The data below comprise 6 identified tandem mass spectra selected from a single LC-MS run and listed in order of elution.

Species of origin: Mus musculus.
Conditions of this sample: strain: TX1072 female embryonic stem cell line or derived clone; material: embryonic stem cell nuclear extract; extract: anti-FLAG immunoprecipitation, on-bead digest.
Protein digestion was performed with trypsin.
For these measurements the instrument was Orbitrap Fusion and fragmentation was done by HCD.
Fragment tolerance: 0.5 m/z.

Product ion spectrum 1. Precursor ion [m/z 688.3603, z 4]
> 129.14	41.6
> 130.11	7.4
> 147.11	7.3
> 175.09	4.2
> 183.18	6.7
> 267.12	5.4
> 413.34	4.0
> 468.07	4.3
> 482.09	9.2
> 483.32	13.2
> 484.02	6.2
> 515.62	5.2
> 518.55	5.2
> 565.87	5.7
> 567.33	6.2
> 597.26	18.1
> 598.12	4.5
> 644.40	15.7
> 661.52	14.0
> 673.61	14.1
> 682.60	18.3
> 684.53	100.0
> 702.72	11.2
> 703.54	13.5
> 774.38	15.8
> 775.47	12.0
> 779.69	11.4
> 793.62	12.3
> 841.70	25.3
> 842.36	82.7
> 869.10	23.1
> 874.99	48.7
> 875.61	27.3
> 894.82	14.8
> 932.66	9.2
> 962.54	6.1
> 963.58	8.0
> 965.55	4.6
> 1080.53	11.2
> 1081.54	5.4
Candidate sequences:
- KVAEQLRHPASEPNLDLERYQEK, probability 99%
Intensity explained: 38%
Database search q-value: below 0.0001
Species: Mus musculus
Peak assignments: 147.11 [y1+], 567.33 [y4+], 965.55 [y7+], 483.32 [y7++], 1080.53 [y8+], 702.72 [y11++], 894.82 [y15++], 963.58 [y16++], 874.99 [y22+++], 413.34 [b7++], 962.54 [b8+], 565.87 [b10++], 779.69 [b14++], 129.14 [y1-H2O+], 482.09 [b8++ or b13+++], 597.26 [y15+++ or y9++], 869.10 [b22+++ or y22-H2O+++], 1081.54 [y8+ M+1]

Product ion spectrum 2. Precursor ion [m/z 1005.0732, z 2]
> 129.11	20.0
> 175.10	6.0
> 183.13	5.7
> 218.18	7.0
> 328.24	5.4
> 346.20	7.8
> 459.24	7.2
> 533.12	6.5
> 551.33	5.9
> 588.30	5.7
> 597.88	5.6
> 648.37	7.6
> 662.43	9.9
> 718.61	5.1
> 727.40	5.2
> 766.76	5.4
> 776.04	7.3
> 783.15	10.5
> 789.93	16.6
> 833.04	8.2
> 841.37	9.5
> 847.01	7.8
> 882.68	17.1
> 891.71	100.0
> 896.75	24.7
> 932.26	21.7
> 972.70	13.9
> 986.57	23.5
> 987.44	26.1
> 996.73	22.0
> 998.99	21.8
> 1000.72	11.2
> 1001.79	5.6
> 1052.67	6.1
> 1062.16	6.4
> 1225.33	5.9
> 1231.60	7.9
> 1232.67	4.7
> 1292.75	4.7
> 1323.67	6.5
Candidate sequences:
- VKPLLQVTRQEEELQAK, probability 99%
Intensity explained: 51%
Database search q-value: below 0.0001
Species: Mus musculus
Peak assignments: 218.18 [y2+], 346.20 [y3+], 459.24 [y4+], 588.30 [y5+], 1231.60 [y10+], 891.71 [y15++], 551.33 [b5+], 1292.75 [b11+], 776.04 [b13++], 896.75 [b15++], 932.26 [b16++], 129.11 [y1-H2O+], 328.24 [y3-H2O+], 882.68 [y15-H2O++], 662.43 [b6-NH3+], 1232.67 [y10+ M+1]

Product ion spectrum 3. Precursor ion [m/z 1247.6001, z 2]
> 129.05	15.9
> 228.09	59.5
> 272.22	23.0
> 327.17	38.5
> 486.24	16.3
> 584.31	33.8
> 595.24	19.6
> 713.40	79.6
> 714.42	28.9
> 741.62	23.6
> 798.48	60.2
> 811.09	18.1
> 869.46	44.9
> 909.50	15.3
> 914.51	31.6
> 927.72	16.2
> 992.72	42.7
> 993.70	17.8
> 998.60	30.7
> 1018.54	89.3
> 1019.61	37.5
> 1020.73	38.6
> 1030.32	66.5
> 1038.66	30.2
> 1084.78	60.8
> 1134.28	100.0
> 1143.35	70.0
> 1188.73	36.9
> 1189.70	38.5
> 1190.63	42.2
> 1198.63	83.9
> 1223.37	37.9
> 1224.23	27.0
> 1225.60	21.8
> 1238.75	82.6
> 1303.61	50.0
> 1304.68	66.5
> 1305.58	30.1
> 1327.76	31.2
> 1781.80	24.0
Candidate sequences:
- VQVKEEPVEEAEEEAPEASAAPR, probability 99%
Intensity explained: 46%
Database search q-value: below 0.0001
Species: Mus musculus
Peak assignments: 272.22 [y2+], 798.48 [y8+], 869.46 [y9+], 998.60 [y10+], 1327.76 [y13+], 1781.80 [y17+], 1020.73 [y19++], 1084.78 [y20++], 1134.28 [y21++], 228.09 [b2+], 327.17 [b3+], 584.31 [b5+], 713.40 [b6+], 909.50 [b8+], 1038.66 [b9+], 1238.75 [precursor-H2O++], 714.42 [b6+ M+1]

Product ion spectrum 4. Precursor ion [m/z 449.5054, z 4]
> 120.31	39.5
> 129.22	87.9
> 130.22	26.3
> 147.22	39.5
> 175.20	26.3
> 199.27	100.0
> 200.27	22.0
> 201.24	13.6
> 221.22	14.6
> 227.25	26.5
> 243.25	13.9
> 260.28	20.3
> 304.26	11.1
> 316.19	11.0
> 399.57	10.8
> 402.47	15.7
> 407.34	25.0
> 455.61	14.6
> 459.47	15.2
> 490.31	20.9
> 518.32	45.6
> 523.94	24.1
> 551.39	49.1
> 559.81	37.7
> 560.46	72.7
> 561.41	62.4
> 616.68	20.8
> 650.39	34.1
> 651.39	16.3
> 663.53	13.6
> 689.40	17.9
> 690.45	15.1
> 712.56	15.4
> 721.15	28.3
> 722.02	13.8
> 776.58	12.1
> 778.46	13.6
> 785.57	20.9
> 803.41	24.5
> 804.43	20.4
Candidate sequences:
- LIKDYQQKEIEFLK, probability 99%
Intensity explained: 39%
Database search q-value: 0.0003
Species: Mus musculus
Peak assignments: 147.22 [y1+], 260.28 [y2+], 407.34 [y3+], 778.46 [y6+], 663.53 [y10++], 721.15 [y11++], 523.94 [y12+++], 227.25 [b2+], 129.22 [y1-H2O+], 243.25 [y2-NH3+], 199.27 [a2+], 120.31 [immonium F]

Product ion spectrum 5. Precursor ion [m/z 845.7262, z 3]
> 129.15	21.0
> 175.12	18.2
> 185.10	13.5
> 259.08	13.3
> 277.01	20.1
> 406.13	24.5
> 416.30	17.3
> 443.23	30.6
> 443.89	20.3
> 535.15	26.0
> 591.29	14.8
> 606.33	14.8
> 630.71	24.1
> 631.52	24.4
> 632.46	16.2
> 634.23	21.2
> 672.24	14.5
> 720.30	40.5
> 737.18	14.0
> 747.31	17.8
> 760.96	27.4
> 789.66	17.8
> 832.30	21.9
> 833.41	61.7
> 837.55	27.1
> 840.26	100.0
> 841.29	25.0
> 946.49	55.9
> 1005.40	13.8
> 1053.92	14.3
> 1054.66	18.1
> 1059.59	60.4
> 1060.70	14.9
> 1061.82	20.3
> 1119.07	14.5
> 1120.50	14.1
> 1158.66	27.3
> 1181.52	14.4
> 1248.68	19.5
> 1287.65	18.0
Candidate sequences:
- QERLEEMFPDEMDTPRDVAAR, probability 90%
Intensity explained: 15%
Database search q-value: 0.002
Species: Mus musculus
Peak assignments: 175.12 [y1+], 416.30 [y4+], 443.23 [y8++], 630.71 [y11++], 737.18 [y13++], 1005.40 [y17++], 1061.82 [y18++], 1181.52 [b20++]

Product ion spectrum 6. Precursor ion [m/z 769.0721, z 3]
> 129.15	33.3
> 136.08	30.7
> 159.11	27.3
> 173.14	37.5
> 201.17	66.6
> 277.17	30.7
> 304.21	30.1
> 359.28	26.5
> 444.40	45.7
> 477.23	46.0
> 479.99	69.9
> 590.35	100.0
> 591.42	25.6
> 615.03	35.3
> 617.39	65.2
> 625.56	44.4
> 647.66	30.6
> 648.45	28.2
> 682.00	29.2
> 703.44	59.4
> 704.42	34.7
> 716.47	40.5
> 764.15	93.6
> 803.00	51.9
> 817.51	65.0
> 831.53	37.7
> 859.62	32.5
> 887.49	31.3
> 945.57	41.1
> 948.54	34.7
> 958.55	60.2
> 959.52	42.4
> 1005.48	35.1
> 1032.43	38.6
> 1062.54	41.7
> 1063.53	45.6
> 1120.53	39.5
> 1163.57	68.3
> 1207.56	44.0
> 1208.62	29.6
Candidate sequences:
- TRVTTSLQALATGTELTDQNGK, probability 90%
Intensity explained: 24%
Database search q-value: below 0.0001
Species: Mus musculus
Peak assignments: 1005.48 [y9+], 1062.54 [y10+], 1163.57 [y11+], 887.49 [b8+], 444.40 [b8++], 958.55 [b9+], 479.99 [b9++], 129.15 [y1-H2O+], 959.52 [b9+ M+1]